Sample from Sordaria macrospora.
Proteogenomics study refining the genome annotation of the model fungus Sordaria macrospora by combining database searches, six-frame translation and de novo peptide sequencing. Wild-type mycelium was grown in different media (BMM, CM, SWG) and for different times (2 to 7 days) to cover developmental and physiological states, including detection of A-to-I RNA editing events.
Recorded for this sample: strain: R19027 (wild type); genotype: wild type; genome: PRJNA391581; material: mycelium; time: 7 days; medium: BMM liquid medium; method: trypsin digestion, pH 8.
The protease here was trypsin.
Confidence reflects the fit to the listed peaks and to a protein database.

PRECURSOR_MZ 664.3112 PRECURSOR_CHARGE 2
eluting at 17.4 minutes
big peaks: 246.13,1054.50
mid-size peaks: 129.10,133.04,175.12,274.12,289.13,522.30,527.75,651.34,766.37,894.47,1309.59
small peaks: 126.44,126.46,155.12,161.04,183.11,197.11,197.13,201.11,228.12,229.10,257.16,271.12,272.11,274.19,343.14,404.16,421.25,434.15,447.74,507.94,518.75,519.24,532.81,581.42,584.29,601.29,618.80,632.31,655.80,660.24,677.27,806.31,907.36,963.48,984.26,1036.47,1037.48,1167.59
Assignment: C[Carbamidomethyl]IC[Carbamidomethyl]KDETFVR, very high, 99%
Modified residues: carbamidomethylation on C1 and carbamidomethylation on C3
Precursor mass error: +1.4 ppm
Bonds covered: 9 of 9
Organism: Sordaria macrospora
Order not shown by the fragments: none
Fragment ions:
- 133.04: a1
- 175.12: y1
- 246.13: a2
- 257.16: y2-17
- 274.12: b2
- 274.19: y2
- 289.13: C[Carbamidomethyl]K internal
- 404.16: C[Carbamidomethyl]KD internal
- 421.25: y3
- 434.15: b3
- 447.74: y7(2+)
- 518.75: y8-18(2+)
- 519.24: y8-17(2+)
- 522.30: y4
- 527.75: y8(2+)
- 584.29: y9(2+)
- 651.34: y5
- 655.80: p-17(2+)
- 677.27: b5
- 766.37: y6
- 894.47: y7
- 907.36: b7
- 1037.48: y8-17
- 1054.50: y8